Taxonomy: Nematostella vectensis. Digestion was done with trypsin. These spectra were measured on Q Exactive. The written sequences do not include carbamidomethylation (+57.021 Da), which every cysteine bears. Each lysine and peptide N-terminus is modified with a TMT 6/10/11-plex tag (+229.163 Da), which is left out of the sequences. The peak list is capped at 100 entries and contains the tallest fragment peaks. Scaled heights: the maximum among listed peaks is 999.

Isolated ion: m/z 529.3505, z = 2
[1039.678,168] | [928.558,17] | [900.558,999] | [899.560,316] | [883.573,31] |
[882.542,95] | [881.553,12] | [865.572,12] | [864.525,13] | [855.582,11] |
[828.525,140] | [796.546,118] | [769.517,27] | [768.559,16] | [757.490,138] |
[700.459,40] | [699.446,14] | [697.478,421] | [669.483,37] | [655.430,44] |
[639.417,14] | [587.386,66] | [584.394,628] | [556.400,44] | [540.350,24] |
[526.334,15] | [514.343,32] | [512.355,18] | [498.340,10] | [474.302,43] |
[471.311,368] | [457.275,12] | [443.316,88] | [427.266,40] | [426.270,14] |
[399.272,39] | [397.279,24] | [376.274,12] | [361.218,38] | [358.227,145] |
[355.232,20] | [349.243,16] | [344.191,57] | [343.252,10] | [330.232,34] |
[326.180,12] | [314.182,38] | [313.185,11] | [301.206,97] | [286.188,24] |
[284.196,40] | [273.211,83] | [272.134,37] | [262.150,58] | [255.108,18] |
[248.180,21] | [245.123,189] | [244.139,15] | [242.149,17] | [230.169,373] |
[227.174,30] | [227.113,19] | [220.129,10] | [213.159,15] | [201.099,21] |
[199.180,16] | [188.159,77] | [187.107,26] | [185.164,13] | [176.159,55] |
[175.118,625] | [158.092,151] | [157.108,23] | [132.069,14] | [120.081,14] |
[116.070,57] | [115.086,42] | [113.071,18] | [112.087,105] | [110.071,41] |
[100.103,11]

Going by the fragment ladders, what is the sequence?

The precursor ion at m/z 529.3505 carries charge 2+, so its neutral mass is 1056.686 Da.

y series | from C-terminus | start H2O + H+ (19.018):
y1 175.118: +156.100 = R
y2 262.150: +87.032 = S
y3 361.218: +99.068 = V
y4 474.302: +113.084 = L/I
y5 587.386: +113.084 = L/I
y7 757.490: +170.104 = a gap that could be A + V, or G + L/I
Between the last y ion and the whole peptide (MH+): 300.20 = A with the terminal +229.16

b series (read from the N-terminus; start 1.007, a proton):
b1 301.206: +300.199 = A with the terminal +229.16
b2 358.227: +57.021 = G
b3 471.311: +113.084 = L/I
b4 584.394: +113.083 = L/I
b5 697.478: +113.084 = L/I
b6 796.546: +99.068 = V
b7 883.573: +87.027 = S
Remainder from the last b ion to MH+ minus water: 156.11 = R

The spectrum matches AGIIIVSR, whose calculated mass is 1056.686 Da. The steps do not tell L from I, so the letters chosen there are not shown by the ladders.

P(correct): 99%
Peak identities: {"112.09": "imm R-NH3", "157.11": "y1-H2O", "158.09": "y1-NH3", "175.12": "y1", "185.16": "internal IV-CO", "187.11": "internal VS", "199.18": "internal II-CO", "213.16": "internal IV", "227.17": "internal II", "230.17": "intact tag", "244.14": "y2-H2O", "245.12": "y2-NH3", "262.15": "y2", "273.21": "a1", "284.20": "internal GII", "301.21": "b1", "330.23": "a2", "344.19": "y3-NH3", "358.23": "b2", "361.22": "y3", "397.28": "internal GIII", "443.32": "a3", "457.28": "y4-NH3", "471.31": "b3", "474.30": "y4", "556.40": "a4", "584.39": "b4", "587.39": "y5", "669.48": "a5", "697.48": "b5", "757.49": "y7", "796.55": "b6", "855.58": "a7", "865.57": "b7-H2O", "883.57": "b7"}